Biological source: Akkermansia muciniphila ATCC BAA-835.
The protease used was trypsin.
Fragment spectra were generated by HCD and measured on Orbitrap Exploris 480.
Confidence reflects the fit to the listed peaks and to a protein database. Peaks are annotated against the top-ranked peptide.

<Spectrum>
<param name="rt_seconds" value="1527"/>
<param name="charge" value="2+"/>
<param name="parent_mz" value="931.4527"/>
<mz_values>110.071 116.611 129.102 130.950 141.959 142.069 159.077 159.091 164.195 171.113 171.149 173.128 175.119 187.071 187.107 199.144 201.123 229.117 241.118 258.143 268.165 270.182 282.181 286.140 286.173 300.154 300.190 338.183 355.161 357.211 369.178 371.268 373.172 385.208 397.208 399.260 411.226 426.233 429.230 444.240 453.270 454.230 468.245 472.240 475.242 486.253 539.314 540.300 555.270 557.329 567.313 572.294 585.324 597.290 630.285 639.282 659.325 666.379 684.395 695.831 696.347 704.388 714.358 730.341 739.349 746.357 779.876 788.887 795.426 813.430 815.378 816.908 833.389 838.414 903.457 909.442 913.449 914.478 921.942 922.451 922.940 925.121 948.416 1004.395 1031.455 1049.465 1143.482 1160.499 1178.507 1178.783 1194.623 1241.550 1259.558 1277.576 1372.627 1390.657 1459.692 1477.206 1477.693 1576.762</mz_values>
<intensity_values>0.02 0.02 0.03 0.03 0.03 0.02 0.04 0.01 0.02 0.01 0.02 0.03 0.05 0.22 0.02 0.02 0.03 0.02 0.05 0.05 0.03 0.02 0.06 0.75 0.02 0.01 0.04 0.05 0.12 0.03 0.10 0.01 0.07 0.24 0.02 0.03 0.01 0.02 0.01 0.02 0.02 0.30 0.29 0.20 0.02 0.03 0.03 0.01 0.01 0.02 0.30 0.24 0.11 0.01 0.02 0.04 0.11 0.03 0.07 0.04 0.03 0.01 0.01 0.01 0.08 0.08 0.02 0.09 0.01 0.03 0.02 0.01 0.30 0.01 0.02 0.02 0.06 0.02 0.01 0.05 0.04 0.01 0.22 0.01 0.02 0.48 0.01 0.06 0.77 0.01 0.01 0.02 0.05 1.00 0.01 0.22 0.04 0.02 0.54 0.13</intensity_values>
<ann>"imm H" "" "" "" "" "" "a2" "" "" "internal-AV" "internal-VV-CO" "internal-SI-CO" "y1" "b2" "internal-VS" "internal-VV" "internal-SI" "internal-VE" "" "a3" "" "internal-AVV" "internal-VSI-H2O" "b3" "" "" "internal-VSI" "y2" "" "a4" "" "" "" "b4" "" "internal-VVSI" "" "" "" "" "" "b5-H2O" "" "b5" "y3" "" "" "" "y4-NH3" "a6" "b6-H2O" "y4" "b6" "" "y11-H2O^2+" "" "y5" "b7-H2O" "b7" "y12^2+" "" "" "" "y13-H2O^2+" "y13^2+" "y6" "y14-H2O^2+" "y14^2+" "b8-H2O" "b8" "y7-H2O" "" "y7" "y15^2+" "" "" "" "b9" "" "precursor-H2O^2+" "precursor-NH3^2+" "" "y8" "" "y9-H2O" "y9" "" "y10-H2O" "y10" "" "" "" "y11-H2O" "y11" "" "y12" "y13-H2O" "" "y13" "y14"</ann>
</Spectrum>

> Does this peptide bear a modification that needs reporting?
No, nothing to report.

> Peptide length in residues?
Number of residues: 17.

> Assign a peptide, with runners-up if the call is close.
DAVVSIVETDSSSPHYR
Confidence in the match: 99%

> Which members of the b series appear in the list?
b2, b3, b4, b5, b6, b7, b8 and b9.

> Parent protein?
Agmatine deiminase (Amuc_0117, B2ULR8), residues 223 to 239.

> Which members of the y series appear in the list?
y1, y2, y3, y4, y5, y6, y7, y8, y9, y10, y11, y12, y13, y14 and y15.